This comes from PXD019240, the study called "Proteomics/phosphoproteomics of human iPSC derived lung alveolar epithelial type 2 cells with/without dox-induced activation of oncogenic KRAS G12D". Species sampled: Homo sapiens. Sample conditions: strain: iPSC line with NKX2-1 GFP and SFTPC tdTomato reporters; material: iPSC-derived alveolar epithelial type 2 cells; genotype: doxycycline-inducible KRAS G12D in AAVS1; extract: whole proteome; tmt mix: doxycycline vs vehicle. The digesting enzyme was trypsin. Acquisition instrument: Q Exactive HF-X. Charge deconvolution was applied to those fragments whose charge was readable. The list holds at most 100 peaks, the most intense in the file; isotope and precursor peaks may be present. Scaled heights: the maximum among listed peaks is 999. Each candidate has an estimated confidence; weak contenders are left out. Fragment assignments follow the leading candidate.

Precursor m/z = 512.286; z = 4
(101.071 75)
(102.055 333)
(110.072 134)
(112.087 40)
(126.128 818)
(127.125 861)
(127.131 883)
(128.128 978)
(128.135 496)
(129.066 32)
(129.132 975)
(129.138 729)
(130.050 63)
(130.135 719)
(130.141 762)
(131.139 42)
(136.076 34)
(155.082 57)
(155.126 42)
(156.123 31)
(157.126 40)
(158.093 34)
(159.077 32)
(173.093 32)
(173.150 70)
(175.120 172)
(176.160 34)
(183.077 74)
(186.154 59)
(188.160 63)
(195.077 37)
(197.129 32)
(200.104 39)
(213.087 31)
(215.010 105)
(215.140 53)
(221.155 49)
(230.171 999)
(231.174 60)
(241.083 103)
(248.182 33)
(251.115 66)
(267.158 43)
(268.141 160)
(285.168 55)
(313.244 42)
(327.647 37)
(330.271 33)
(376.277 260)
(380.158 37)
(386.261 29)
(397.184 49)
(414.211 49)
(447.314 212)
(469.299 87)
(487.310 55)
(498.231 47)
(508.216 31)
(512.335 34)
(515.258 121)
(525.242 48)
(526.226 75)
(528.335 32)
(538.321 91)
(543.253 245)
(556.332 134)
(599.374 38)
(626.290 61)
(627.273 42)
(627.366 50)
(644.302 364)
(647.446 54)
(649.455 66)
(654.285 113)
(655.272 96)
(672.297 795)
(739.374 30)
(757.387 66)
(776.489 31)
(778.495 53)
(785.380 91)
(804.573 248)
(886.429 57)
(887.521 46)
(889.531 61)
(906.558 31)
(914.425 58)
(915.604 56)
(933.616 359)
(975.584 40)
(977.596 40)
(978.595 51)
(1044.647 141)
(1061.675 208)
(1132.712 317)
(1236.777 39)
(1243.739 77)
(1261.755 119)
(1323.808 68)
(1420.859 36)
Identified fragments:
  376.28 y1 +K(tmt)
  447.31 y2 +A
  804.57 y3 +K(tmt)
  933.62 y4 +E
  1061.68 y5 +Q
  1132.71 y6 +A
  1261.76 y7 +E
  285.17 b2 +QR
  414.21 b3 +E
  543.25 b4 +E
  672.30 b5 +E
  785.38 b6 +I
  914.43 b7 +E
  915.60 y4-H2O
  1044.65 y5-NH3
  1243.74 y7-H2O
  267.16 b2-H2O
  268.14 b2-NH3
  397.18 b3-NH3
  525.24 b4-H2O
  526.23 b4-NH3
  654.29 b5-H2O
  655.27 b5-NH3
  327.65 b5-H2O++
  101.07 a1
  515.26 a4
  644.30 a5
  757.39 a6
  886.43 a7
  200.10 internal AQ
  469.30 internal EK(tmt)-H2O
  487.31 internal EK(tmt)
  102.06 immonium E
  112.09 immonium R-NH3
  230.17 tag ion
  126.13 reporter
  127.13 reporter
  127.13 reporter
  128.13 reporter
  128.14 reporter
  129.13 reporter
  129.14 reporter
  130.14 reporter
  130.14 reporter
  131.14 reporter
  231.17 tag ion M+1
Peptide: QREEEIEAQEK(tmt)AK(tmt) [99%]
Calculated monoisotopic mass: 2045.1159 Da
Matched intensity: 82%
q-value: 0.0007
Protein match: DnaJ homolog subfamily C member 8 (DNAJC8, O75937)
Protein positions: 191-203
Organism: Homo sapiens
Order not fixed by the main ion series: Q1-R2